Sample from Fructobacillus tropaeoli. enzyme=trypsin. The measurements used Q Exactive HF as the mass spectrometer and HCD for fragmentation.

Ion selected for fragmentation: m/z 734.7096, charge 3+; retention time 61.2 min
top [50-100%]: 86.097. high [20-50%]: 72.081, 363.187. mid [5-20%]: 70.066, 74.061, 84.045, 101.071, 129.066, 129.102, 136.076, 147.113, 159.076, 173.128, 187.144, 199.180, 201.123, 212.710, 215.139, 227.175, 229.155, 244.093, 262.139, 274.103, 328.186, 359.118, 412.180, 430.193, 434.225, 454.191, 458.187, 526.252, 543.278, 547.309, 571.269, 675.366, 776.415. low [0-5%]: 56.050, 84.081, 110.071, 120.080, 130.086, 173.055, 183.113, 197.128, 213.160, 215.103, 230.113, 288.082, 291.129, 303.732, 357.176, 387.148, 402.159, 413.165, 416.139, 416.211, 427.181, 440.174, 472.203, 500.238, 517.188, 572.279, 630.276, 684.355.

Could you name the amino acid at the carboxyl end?
Lysine, symbol K.

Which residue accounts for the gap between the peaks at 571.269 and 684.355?
The step is 113.086; leucine or isoleucine (L/I) has residue mass 113.084 and matches it.

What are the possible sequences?
- AGDDVIIITGDQDLTQLATDK 99%

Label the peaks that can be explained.
72.08 (Imm-V); 74.06 (y1²⁺); 84.05 (Imm-Q-NH3); 84.08 (Imm-K-NH3); 86.10 (Imm-L/I); 101.07 (a2); 129.07 (b2); 129.10 (y1-H2O); 130.09 (y1-NH3); 147.11 (y1); 159.08 (TG internal); 173.06 (GD internal); 187.14 (IT-CO internal); 197.13 (IT-H2O internal); 199.18 (II-CO internal); 213.16 (VI internal); 215.10 (DV internal); 215.14 (IT internal); 227.18 (II internal); 230.11 (TQ internal); 244.09 (b3); 262.14 (y2); 274.10 (TGD internal); 288.08 (GDD internal); 328.19 (DVI internal); 357.18 (QDL internal); 359.12 (b4); 363.19 (y3); 387.15 (GDDV internal); 402.16 (TGDQ internal); 416.14 (GDQD internal); 416.21 (y4-H2O); 430.19 (a5); 434.23 (y4); 440.17 (b5-H2O); 458.19 (b5); 472.20 (DQDL internal); 543.28 (a6); 547.31 (y5); 571.27 (b6); 675.37 (y6); 684.36 (b7); 776.42 (y7)

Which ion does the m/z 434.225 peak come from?
The ion y4 gives the peak at m/z 434.225; it corresponds to the last 4 residues (ATDK), charge 1+.